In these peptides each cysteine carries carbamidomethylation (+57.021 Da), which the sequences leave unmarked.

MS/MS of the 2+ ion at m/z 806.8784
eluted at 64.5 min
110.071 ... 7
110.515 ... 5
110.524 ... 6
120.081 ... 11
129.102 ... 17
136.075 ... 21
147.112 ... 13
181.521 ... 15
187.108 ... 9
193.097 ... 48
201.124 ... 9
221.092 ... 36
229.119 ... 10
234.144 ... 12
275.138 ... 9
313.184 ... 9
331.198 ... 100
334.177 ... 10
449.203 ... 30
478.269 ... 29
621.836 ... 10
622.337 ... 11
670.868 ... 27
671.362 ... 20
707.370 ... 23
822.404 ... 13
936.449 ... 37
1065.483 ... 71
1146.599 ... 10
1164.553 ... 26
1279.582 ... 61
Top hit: GYIDVENDTGAFPSK (99%)
Modified residues: none
Elemental formula: C71H105N17O26
Monoisotopic mass: 1611.7417 Da
Backbone bonds with an ion: 11 of 14
Source protein: Transmembrane protein (TGME49_205360, S8GDT3)
Position in protein: 596-610
Measured neutral mass: 1611.742 Da
Peak labels: 120.081 (imm F), 129.102 (y1-H2O+), 136.075 (imm Y), 147.112 (y1+), 193.097 (a2+), 201.124 (ID-CO internal), 221.092 (b2+), 229.119 (ID internal), 234.144 (y2+), 313.184 (y3-H2O+), 331.198 (y3+), 334.177 (b3+), 449.203 (b4+), 478.269 (y4+), 707.370 (y7+), 822.404 (y8+), 936.449 (y9+), 1065.483 (y10+), 1164.553 (y11+), 1279.582 (y12+)

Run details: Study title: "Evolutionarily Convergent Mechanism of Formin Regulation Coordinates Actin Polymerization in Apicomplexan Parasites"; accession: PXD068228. The sample analysed here came from Toxoplasma gondii ME49. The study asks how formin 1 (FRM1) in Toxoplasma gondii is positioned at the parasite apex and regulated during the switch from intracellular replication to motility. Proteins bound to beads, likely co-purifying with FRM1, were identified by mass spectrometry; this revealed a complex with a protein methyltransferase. Experimental condition: strain: ME49; extract: in-gel tryptic digest. Enzyme: trypsin. The experiment used Orbitrap Eclipse as its mass spectrometer.